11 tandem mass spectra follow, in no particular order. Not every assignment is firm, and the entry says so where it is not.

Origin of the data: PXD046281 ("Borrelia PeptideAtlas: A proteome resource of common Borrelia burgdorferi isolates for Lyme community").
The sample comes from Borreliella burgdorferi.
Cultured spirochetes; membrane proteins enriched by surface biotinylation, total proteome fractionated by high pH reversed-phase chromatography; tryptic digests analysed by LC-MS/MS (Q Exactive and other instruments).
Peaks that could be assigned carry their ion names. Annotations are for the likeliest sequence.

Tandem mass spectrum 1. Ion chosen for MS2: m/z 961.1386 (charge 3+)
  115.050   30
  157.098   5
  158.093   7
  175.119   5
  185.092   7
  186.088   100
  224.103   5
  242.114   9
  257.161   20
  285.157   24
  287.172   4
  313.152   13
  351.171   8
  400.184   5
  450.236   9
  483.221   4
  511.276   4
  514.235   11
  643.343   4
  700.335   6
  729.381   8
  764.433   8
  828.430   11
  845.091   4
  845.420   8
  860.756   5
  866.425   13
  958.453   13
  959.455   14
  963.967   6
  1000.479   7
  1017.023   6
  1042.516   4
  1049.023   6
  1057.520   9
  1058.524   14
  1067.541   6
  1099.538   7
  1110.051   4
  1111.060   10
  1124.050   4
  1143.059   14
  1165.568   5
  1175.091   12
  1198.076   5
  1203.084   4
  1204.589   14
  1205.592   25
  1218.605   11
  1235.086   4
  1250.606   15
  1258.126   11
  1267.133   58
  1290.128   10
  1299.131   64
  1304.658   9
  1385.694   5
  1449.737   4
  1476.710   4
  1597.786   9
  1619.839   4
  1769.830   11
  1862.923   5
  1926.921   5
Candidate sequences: no peptide assigned

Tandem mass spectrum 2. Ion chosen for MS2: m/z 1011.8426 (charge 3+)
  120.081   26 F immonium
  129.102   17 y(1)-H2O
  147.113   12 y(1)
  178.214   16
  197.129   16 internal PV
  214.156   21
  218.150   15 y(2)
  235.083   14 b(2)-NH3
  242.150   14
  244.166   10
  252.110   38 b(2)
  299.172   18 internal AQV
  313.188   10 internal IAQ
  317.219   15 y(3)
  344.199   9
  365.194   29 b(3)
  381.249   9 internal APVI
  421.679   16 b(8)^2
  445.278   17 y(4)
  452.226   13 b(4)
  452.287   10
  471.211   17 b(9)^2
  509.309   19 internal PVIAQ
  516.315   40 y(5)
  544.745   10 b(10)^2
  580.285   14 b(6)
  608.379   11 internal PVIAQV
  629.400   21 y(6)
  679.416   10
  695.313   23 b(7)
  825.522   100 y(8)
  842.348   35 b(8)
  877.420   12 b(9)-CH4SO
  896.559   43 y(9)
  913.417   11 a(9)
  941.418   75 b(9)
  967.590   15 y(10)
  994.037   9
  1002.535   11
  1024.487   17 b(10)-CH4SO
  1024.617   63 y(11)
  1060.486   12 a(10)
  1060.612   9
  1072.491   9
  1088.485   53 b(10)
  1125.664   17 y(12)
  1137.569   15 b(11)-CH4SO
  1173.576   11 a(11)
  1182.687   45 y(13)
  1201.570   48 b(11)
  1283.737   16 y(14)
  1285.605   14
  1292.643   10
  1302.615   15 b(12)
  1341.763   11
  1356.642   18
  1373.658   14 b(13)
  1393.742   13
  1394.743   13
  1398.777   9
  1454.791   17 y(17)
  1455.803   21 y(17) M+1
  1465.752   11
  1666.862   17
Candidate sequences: {"NHLSGADM(ox)VFITAGM(ox)GGGTGTGAAPVIAQVAK at M+2": "99%"}
Modifications: oxidation on M8 and oxidation on M15
Share of listed intensity explained: 82%

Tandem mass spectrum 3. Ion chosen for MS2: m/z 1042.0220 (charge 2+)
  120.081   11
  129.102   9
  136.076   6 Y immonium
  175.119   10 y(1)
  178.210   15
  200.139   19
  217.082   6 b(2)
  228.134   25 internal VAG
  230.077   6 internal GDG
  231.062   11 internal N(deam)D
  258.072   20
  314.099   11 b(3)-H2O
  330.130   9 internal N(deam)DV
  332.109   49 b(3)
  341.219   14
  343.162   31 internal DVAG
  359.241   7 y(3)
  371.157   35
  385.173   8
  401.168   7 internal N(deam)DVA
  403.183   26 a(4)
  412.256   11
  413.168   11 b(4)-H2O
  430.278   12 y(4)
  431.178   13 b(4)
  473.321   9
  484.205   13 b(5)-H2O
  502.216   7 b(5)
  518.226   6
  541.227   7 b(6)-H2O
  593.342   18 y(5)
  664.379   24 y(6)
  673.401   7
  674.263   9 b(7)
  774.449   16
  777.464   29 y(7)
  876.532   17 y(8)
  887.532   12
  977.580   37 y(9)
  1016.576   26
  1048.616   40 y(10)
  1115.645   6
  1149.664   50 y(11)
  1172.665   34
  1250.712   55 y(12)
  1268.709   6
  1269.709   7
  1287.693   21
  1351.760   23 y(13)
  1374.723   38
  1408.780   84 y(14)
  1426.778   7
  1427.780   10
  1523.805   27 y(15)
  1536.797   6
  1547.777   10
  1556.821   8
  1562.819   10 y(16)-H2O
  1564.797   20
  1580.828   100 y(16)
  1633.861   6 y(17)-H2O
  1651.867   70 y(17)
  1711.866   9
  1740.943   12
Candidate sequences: {"TN(deam)DVAGDGTTTATVLAYAIAR at M+1": "99%"}
Modifications: deamidation on N2
Share of listed intensity explained: 68%

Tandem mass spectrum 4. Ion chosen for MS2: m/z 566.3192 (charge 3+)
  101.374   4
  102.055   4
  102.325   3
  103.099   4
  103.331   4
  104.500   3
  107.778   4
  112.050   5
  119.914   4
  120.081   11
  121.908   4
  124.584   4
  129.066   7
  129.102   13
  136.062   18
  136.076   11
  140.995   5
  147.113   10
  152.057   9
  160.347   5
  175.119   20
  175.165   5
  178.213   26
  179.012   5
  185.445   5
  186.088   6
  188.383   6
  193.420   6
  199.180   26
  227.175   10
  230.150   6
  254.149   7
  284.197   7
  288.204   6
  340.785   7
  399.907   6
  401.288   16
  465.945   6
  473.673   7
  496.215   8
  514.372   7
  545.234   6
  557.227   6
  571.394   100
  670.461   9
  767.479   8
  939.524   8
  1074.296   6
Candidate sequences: no reliable match

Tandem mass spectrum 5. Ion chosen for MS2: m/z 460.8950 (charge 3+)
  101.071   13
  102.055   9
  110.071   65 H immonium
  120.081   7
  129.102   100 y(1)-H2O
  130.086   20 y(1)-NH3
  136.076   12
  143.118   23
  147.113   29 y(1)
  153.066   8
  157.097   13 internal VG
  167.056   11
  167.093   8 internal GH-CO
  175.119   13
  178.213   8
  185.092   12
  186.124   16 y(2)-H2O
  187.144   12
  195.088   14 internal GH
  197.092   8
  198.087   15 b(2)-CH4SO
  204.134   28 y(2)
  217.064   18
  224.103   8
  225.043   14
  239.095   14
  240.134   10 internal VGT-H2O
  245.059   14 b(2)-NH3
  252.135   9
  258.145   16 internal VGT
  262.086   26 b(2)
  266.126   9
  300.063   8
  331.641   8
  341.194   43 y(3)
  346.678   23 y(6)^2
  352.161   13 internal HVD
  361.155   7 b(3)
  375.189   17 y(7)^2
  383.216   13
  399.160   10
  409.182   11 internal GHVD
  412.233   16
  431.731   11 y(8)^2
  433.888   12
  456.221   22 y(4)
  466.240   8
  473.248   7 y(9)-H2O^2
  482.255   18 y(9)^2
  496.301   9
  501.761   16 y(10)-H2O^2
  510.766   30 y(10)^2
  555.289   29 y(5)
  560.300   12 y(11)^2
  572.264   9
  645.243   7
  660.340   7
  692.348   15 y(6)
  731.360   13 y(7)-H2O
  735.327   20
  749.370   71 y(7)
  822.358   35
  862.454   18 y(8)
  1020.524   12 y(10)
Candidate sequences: {"M(ox)NVGTIGHVDHGK": "99%"}
Modifications: oxidation on M1
Mass error: +1.1 ppm
Share of listed intensity explained: 67%

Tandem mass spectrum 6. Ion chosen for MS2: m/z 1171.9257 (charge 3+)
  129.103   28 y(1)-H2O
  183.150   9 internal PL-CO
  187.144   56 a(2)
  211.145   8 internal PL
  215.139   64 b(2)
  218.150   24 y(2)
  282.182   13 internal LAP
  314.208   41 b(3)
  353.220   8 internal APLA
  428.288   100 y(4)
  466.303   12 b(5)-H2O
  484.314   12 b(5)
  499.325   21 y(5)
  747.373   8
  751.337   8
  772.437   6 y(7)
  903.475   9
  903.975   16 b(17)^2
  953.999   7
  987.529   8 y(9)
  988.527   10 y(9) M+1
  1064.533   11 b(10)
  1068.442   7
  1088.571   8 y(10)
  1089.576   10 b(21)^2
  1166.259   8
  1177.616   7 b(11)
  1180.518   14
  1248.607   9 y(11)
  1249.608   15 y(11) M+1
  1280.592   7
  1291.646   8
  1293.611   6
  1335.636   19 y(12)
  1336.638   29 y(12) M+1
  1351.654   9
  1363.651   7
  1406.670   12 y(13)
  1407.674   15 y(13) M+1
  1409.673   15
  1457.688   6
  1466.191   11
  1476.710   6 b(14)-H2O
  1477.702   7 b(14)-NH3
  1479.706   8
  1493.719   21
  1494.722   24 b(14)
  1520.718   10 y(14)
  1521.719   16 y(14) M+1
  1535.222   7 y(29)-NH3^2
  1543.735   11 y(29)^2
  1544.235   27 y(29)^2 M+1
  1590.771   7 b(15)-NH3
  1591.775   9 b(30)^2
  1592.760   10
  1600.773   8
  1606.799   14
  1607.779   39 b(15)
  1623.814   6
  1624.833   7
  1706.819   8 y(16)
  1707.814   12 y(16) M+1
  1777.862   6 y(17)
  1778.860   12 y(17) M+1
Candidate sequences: {"TIVLGVNDHDIN(deam)SDLKAVSNASC(cam)TTNC(cam)LAPLAK at M+1": "65%", "TIVLGVNDHDIN(deam)SDLKAVSN(deam)ASC(cam)TTNC(cam)LAPLAK": "15%", "another sequence or form": "20%"}

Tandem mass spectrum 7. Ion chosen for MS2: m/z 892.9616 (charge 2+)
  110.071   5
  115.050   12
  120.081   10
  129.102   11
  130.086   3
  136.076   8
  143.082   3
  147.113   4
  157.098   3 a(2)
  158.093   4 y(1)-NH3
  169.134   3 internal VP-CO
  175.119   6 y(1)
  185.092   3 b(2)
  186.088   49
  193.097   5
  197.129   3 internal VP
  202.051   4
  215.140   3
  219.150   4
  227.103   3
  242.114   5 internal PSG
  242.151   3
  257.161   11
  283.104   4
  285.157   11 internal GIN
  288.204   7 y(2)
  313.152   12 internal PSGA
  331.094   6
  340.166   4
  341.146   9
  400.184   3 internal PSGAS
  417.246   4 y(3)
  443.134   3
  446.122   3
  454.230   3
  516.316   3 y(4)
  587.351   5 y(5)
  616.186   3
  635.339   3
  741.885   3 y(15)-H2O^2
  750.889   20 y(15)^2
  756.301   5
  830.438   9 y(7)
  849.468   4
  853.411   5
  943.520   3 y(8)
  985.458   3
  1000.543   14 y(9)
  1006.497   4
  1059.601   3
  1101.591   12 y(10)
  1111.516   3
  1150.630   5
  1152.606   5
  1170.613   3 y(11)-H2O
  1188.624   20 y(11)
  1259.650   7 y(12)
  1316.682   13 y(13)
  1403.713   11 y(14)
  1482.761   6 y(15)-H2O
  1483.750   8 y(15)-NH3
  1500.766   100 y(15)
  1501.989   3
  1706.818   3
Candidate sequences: {"(ac)-AAVPSGASTGINEAVELR at M+1": "99%"}
Modifications: acetylation on the N-terminus
Share of listed intensity explained: 58%

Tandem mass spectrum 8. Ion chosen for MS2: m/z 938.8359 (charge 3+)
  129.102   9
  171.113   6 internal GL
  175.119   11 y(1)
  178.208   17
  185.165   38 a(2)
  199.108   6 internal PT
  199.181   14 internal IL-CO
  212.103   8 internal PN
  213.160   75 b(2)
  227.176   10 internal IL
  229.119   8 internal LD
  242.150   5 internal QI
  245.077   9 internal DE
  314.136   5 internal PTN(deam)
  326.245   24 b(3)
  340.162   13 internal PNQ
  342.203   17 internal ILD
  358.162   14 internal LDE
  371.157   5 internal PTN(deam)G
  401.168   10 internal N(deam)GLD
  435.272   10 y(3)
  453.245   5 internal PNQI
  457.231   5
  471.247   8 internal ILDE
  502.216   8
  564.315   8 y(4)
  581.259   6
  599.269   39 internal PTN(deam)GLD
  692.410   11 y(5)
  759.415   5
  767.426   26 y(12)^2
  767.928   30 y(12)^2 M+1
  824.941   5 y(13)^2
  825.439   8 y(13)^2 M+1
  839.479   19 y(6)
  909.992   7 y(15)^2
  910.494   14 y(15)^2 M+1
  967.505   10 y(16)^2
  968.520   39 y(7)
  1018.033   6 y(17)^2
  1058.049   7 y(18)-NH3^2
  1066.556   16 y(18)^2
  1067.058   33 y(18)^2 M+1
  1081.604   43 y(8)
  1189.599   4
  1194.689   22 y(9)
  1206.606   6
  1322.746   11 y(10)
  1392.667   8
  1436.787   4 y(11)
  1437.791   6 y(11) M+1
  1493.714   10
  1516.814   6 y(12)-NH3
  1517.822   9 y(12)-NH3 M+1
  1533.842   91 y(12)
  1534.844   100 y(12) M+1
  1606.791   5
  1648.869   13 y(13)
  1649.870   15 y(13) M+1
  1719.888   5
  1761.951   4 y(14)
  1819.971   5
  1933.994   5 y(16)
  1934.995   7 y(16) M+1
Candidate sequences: {"LVILDEPTN(deam)GLDPNQIIEFKEFLR": "95%"}
Modifications: deamidation on N9
Mass error: +0.3 ppm
Share of listed intensity explained: 91%

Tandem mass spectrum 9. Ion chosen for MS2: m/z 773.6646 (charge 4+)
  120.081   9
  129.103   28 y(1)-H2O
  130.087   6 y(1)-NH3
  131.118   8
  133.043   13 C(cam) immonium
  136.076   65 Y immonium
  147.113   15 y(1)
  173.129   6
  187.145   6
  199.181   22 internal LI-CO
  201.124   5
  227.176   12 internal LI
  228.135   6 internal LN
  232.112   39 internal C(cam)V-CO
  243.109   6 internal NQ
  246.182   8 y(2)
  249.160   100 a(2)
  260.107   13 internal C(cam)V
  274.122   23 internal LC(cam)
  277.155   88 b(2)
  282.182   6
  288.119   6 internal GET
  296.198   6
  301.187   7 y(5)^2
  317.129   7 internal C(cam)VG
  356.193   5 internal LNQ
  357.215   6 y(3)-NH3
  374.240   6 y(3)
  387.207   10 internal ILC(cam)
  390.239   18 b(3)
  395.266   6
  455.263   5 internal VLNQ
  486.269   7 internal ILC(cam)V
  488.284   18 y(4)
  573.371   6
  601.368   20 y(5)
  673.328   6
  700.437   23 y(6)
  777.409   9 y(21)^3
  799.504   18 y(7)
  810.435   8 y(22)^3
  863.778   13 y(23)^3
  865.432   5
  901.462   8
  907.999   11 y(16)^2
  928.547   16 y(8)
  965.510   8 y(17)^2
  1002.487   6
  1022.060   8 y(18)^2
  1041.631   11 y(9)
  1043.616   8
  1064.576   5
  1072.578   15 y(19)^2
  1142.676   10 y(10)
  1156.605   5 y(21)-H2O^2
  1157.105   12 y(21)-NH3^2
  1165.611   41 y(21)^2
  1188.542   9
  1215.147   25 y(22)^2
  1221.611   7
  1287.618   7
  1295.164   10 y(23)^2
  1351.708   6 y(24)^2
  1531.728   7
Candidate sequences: {"YLILC(cam)VGETLDERDSGKTLEVVLNQVK": "99%"}
Modifications: carbamidomethylation on C5
Mass error: +0.7 ppm
Share of listed intensity explained: 87%

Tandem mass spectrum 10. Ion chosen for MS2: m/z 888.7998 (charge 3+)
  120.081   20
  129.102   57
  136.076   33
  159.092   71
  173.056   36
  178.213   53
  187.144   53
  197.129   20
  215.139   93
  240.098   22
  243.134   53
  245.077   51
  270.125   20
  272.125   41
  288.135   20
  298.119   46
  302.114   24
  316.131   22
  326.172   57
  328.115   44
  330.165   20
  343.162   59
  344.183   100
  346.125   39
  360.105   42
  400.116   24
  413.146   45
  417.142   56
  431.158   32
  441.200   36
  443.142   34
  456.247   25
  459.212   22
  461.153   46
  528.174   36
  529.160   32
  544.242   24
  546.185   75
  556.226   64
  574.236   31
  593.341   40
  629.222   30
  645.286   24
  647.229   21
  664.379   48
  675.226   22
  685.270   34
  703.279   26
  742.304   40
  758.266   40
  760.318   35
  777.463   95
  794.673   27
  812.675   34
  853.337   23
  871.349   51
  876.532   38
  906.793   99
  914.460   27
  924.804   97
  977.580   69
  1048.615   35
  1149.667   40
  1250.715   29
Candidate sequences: none found

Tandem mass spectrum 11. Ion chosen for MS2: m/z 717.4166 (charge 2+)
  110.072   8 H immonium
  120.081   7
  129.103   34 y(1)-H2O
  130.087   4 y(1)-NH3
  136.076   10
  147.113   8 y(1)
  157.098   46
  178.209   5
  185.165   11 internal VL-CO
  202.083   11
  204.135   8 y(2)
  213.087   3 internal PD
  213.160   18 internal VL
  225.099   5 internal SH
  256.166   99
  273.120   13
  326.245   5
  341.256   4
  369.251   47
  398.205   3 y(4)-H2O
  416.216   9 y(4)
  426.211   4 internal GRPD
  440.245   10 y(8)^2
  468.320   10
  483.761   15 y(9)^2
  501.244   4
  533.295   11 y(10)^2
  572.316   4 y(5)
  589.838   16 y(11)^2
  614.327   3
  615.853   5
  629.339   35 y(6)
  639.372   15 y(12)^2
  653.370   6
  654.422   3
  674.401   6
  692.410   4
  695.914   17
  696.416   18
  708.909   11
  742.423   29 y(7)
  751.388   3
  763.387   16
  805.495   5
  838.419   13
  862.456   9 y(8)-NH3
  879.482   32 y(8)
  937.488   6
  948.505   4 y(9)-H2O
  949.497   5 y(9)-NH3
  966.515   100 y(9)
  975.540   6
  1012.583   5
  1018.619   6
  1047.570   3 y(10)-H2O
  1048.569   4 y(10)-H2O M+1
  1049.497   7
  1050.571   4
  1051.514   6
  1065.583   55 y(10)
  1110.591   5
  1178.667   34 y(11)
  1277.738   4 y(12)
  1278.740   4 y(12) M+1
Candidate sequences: {"(ac)-IVLVSHLGRPDGK at M+1": "99%"}
Modifications: acetylation on the N-terminus
Share of listed intensity explained: 55%